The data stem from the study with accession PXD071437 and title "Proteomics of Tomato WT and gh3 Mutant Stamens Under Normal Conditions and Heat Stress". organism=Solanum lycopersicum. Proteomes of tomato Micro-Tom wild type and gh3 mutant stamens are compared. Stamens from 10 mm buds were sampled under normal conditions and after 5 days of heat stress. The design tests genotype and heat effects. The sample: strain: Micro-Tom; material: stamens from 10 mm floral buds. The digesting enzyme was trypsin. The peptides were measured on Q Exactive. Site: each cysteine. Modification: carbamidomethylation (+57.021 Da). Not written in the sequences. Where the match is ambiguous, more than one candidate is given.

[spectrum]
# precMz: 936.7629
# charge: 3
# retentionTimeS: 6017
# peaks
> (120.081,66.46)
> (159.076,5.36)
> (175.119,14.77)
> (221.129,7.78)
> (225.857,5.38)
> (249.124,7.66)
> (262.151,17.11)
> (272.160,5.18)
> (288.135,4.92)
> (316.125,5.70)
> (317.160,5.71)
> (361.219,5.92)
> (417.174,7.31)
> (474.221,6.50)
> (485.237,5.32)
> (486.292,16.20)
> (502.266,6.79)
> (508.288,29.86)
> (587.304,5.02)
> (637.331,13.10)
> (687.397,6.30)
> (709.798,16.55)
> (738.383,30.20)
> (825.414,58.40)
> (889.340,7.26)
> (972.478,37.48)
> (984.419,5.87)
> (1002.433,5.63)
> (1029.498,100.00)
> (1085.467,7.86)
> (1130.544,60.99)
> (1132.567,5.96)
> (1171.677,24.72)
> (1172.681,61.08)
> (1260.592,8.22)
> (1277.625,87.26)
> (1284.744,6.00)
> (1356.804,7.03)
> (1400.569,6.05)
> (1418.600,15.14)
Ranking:
- AGSFTDM(ox)YLTGSNGIFTGFSTEFVSR	99%
Mods: oxidation on M7
Molecular formula: C125H182N30O42S
Theoretical neutral mass: 2807.2749 Da
Share of listed intensity explained: 76%
Bonds covered: 14 of 25
Observed mass: 2807.267 Da
Fragment assignments: immonium F = 120.081; internal TG = 159.076; y1 = 175.119; internal FT-CO = 221.129; internal FT = 249.124; y2 = 262.151; internal LTG = 272.160; internal GSNG = 316.125; y3 = 361.219; y4 = 508.288; y5 = 637.331; y6 = 738.383; y7 = 825.414; b8 = 889.340; y8 = 972.478; b9-H2O = 984.419; b9 = 1002.433; y9 = 1029.498; b10-H2O = 1085.467; y10 = 1130.544; y11-NH3 = 1260.592; y11 = 1277.625; b14-H2O = 1400.569; b14 = 1418.600